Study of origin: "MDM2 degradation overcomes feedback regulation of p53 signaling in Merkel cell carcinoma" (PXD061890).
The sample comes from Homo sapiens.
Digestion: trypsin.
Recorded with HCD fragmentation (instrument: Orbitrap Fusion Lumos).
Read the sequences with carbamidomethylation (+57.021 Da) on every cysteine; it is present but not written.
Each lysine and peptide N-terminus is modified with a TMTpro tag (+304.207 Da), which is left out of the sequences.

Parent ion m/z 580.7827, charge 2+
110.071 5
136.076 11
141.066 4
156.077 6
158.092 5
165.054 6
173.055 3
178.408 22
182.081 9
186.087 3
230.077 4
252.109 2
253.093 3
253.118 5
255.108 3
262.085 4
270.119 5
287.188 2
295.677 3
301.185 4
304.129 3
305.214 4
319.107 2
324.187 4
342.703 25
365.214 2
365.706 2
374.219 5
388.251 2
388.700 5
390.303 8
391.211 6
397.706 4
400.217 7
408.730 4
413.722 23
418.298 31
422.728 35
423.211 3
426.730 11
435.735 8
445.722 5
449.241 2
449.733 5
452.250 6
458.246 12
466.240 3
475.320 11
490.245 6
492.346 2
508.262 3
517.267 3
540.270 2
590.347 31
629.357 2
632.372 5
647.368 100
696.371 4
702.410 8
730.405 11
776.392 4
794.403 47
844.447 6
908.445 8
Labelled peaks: 182.08 is y1+, 253.12 is y2+, 418.30 is b1+, 475.32 is b2+, 590.35 is b3+, 647.37 is b4+, 794.40 is b5+, 908.45 is b6+, 629.36 is b4-H2O+, 730.41 is b5-CH4SO+, 776.39 is b5-H2O+, 844.45 is b6-CH4SO+, 390.30 is a1+, 158.09 is NA-CO internal, 173.06 is GD internal, 186.09 is NA internal, 230.08 is GDG internal, 262.09 is M[Oxidation]N internal, 319.11 is GM[Oxidation]N internal, 136.08 is immonium Y, 305.21 is tag ion
First choice: IGDGM[Oxidation]NAY (near certain, 99%)
Share of listed intensity explained: 52%; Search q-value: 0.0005; Termini: one end was not made by the enzyme; Stretches of unproven order: none